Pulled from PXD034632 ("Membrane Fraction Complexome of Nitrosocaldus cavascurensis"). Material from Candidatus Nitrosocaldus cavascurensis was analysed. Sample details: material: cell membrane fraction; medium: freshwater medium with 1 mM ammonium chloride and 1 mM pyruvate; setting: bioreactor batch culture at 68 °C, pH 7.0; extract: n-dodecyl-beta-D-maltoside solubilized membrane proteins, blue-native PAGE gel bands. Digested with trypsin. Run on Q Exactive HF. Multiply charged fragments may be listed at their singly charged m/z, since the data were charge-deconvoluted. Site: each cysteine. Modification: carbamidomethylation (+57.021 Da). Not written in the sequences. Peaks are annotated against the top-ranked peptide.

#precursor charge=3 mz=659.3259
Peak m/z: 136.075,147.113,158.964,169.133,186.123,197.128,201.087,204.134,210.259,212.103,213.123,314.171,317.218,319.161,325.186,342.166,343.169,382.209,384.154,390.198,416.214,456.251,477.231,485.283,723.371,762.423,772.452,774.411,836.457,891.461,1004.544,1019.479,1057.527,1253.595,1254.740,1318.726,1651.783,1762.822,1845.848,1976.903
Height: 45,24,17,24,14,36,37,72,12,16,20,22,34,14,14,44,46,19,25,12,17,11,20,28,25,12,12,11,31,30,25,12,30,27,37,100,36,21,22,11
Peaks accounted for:
ion	m/z
y1 +K	147.113
y2 +G	204.134
y3 +D	319.161
y4 +A	390.198
y5 +S	477.231
y9	1019.479
y11 +PH	1253.595
y15	1651.783
b2 +(+26)-IG	197.128
b3 +Q	325.186
b4 +G	382.209
b7 +LNN	723.371
y2-H2O	186.123
y16-NH3	1762.822
a2	169.133
Candidate peptides:
  (+26)-IGQGLNNPHNLWESADGK, probability 90%
Modified residues: an acetaldehyde adduct on the N-terminus
Calculated mass: 1974.9548 Da
Precursor mass error: +0.5 ppm
Share of listed intensity explained: 35%
Backbone bonds with an ion: 10 of 17
From protein: YNCE-like beta-propeller domain-containing protein (NCAV_0415, A0A2K5APS5)
Protein positions: 355-372
Order not fixed by the main ion series: I1-G2, L5-N7, P8-H9, N10-E13